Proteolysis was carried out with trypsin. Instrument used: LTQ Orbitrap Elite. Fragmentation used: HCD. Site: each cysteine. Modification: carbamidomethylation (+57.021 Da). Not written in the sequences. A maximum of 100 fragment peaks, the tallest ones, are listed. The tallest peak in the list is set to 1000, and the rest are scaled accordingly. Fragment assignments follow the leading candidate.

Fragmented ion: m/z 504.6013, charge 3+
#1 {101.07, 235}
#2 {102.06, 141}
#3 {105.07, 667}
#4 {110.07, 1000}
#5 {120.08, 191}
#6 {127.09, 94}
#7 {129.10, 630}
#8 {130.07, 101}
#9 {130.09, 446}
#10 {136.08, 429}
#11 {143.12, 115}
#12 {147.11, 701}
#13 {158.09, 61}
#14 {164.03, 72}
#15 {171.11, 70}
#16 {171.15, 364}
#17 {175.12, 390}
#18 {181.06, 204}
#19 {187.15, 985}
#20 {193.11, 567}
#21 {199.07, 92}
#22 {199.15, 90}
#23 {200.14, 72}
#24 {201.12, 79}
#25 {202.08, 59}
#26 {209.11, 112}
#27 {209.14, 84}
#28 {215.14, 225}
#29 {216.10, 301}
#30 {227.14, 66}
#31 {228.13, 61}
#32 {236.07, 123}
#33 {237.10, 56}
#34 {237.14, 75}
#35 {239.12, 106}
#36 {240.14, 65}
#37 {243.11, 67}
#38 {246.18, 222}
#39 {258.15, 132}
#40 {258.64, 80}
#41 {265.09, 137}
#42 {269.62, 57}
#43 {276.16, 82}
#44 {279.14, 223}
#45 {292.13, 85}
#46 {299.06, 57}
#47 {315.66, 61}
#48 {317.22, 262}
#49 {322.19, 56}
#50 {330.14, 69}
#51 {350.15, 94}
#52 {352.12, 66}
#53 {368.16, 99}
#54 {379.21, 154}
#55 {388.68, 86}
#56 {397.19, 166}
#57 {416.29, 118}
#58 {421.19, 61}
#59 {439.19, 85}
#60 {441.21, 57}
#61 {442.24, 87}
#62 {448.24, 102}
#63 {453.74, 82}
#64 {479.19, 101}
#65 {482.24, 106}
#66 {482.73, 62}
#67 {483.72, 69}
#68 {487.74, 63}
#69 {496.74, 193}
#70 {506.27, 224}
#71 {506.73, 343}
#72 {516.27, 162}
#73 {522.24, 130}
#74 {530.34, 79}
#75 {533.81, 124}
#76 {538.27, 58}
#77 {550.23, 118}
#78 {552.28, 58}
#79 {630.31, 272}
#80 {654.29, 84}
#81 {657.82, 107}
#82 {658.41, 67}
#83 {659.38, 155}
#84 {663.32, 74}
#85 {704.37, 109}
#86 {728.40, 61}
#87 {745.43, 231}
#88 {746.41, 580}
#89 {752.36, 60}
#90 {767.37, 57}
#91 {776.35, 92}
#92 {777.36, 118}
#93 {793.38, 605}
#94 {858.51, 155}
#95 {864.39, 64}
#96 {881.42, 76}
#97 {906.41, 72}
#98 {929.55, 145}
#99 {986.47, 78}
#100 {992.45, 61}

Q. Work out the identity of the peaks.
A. imm. H 110.07, y1 147.11, y1-18 129.10, y1-17 130.09, b2 216.10, y3 317.22, imm. Q 101.07, y7 745.43, y2 246.18, y8 858.51, y9 929.55, imm. E 102.06, y10^2+ 533.81, y4 416.29, y13-17^2+ 704.37, internal ETH 368.16, internal ETH-18 350.15, b2-17 199.07, b5^2+ 292.13, b6 654.29, internal SNQ 330.14, y7-17 728.40, b7 767.37, internal HAL 322.19

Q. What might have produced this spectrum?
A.
1. SQETHALSNQVAVK (prob. 98%)

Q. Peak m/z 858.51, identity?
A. That peak, m/z 858.51, is y8: the last 8 residues (LSNQVAVK), charge 1+.

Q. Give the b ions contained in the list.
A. b2, b5, b6 and b7.

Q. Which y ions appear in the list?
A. y1, y2, y3, y4, y7, y8, y9 and y10.